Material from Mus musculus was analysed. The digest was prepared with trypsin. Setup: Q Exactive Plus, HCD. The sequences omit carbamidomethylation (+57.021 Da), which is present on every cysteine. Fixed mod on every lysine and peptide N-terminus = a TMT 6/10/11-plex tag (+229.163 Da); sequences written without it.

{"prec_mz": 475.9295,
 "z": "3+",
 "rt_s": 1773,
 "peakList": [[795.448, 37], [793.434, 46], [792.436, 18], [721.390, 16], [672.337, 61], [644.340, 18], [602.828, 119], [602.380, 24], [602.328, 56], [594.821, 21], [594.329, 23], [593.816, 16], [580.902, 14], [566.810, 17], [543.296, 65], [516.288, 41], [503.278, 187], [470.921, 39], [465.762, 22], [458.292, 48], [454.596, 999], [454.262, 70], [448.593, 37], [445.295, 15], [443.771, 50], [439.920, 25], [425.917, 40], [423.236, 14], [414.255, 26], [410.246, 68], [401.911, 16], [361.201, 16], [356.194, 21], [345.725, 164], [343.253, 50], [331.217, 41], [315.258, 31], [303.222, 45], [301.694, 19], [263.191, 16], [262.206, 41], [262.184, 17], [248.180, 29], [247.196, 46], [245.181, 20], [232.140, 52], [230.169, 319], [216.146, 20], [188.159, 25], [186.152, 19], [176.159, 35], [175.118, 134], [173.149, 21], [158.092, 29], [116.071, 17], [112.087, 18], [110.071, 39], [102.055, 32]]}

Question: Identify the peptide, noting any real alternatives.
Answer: TM(+15.99)EEASKR
Reliability: 0.98
Also possible: n/a

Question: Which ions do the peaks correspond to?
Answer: 454.60 precursor-64^3+, 230.17 intact tag, 345.73 y4^2+, 175.12 y1, 410.25 y5^2+, 543.30 b3-64, 672.34 b4-64, 303.22 a1, 331.22 b1, 102.06 imm(E), 158.09 y1-17, 414.26 b2-64, 602.38 y3-17, 465.76 y6-18^2+, 301.69 y3-17^2+, 112.09 imm(R-17)

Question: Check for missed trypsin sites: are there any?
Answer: 1; cleavage was missed after K7.

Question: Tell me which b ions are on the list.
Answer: b1.